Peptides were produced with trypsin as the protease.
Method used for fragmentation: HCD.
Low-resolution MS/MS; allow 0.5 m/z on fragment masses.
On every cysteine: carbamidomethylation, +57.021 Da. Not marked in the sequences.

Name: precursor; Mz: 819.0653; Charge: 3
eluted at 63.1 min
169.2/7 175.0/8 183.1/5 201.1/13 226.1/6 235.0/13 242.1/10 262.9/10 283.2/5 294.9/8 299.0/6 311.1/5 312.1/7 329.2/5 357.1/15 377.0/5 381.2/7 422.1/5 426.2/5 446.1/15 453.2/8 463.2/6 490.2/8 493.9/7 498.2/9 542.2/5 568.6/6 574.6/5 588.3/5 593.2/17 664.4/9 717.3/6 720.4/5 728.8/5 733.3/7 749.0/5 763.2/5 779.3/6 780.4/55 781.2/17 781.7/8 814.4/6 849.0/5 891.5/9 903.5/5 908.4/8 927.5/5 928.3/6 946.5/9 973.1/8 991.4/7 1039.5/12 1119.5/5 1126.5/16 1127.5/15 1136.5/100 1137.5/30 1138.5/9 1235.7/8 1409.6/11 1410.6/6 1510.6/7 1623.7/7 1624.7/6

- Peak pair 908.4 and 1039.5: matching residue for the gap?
  The separation is 131.1, consistent with methionine (M) at residue mass 131.0.

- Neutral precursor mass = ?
  From (m/z − 1.00728) × 3 we get 2454.174 Da.

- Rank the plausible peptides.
  FDTGSGPAVLTSSVPMQPGQWHR
Match confidence: almost certain, 99%

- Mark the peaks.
  175.0 = y1; 235.0 = a2; 262.9 = b2; 312.1 = y2; 490.2 = b5-H2O; 498.2 = y3; 733.3 = b8; 763.2 = y6-NH3; 780.4 = y6; 781.2 = y6 13C; 814.4 = b9-H2O; 891.5 = y7-NH3; 908.4 = y7; 946.5 = y17(2+); 1039.5 = y8; 1119.5 = y9-NH3; 1136.5 = y9; 1137.5 = y9 13C; 1235.7 = y10; 1409.6 = y12; 1410.6 = y12 13C; 1510.6 = y13; 1623.7 = y14; 1624.7 = y14 13C

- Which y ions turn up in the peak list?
  y1, y2, y3, y6, y7, y8, y9, y10, y12, y13, y14 and y17.

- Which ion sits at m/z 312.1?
  At m/z 312.1 the ion is y2, which denotes the last 2 residues (HR), charge 1+.

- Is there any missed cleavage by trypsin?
  The peptide contains none.

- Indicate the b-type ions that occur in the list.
  b2 and b8.